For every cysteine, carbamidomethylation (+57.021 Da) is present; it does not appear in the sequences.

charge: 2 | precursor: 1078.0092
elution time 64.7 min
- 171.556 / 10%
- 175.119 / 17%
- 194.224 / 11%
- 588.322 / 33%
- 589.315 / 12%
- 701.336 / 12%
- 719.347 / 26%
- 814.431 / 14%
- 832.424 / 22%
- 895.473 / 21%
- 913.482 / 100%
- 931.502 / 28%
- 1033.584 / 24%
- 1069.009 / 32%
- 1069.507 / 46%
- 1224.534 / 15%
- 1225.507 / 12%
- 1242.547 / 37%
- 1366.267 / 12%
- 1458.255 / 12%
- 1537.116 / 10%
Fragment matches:
| m/z | ion |
|---|---|
| 175.119 | y1 +R |
| 588.322 | y4 +QRE |
| 913.482 | y7 +PID |
| 1242.547 | b11 |
| 895.473 | y7-H2O |
| 1224.534 | b11-H2O |
| 1225.507 | b11-NH3 |
| 1069.009 | parent-H2O^2+ |
| 1069.507 | parent-NH3^2+ |
Match: EHANAFTELNDPIDQRER
Confidence: tentative

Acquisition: Taxon: Bacillus atrophaeus ATCC 9372. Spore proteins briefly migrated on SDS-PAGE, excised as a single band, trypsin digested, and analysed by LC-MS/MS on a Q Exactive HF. Conditions of this sample: strain: ATCC 9372; material: spores; extract: SDS-PAGE single band, trypsin digest. The peptides result from digestion with trypsin. The instrument was Q Exactive HF.